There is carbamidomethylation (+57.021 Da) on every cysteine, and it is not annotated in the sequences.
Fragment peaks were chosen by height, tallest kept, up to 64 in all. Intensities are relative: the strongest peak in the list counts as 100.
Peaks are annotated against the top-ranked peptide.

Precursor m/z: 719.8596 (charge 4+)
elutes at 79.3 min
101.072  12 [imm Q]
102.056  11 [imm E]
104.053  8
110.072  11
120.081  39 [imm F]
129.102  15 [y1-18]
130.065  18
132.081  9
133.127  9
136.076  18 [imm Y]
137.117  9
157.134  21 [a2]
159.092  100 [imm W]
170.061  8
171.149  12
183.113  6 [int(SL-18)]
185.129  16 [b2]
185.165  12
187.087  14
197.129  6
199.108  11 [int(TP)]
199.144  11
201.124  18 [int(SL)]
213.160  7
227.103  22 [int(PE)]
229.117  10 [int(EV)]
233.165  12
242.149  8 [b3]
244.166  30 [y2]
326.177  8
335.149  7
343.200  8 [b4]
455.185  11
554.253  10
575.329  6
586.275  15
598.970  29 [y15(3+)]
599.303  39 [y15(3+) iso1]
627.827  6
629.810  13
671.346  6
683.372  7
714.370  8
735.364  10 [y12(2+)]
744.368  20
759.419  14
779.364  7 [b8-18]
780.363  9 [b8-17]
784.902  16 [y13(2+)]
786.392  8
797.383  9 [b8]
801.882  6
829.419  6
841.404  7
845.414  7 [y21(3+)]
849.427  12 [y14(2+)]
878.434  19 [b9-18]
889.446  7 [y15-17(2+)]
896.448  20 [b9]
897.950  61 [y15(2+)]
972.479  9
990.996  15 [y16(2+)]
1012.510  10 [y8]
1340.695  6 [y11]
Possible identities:
- ALGTPNNEVWPEVESLQDYKNTFPK (0.99)
Calculated monoisotopic mass: 2875.4028 Da
Explained intensity: 67%
Protein match: Cyclin-dependent kinase 1 (CDK1, P06493)
Location: 219-243
Taxon: Homo sapiens
Precursor neutral mass: 2875.409 Da
Order not fixed by the main ion series: A1-L2, P5-E8, S15-Q17, D18-F23, P24-K25

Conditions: Sample: Homo sapiens. Sample details: extract: whole proteome; method: triplex SILAC (light/medium/heavy), basic reversed-phase fractionation, Q Exactive; silac mix: light DMSO, medium lenalidomide 1 uM, heavy lenalidomide 10 uM; fraction: 10. Proteins were digested with trypsin. Fragmentation: HCD.